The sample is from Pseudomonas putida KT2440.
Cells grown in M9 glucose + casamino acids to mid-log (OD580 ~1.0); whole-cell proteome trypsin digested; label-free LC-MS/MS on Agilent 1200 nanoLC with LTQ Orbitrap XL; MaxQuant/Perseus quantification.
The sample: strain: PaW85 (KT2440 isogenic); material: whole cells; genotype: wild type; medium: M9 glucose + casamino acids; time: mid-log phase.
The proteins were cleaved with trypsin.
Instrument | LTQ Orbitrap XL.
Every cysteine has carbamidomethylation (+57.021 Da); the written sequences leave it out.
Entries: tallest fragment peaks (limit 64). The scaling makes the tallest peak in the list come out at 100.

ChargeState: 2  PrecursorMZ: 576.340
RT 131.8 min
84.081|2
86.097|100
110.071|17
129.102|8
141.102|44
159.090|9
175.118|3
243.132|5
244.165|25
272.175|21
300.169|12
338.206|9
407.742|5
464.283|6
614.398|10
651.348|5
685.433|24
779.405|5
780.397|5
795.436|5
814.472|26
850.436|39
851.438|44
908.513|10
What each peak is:
y2 244.165
y5 614.398
y6 685.433
y7 814.472
y7++ 407.742
y8++ 464.283
b3 338.206
b7 795.436
b8 908.513
y1-H2O 129.102
int(IE) 243.132
imm. K-NH3 84.081
imm. L/I 86.097
Call: [Gln->pyro-Glu]-QLIEATRLPK
How sure: 99%
Other contenders: none found
Share of listed intensity explained: 54%; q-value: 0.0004; Source protein: Nucleoprotein/polynucleotide-associated enzyme (PP_1658, Q88MB6); Order not shown by the fragments: Q1-L2, T6-R7, P9-K10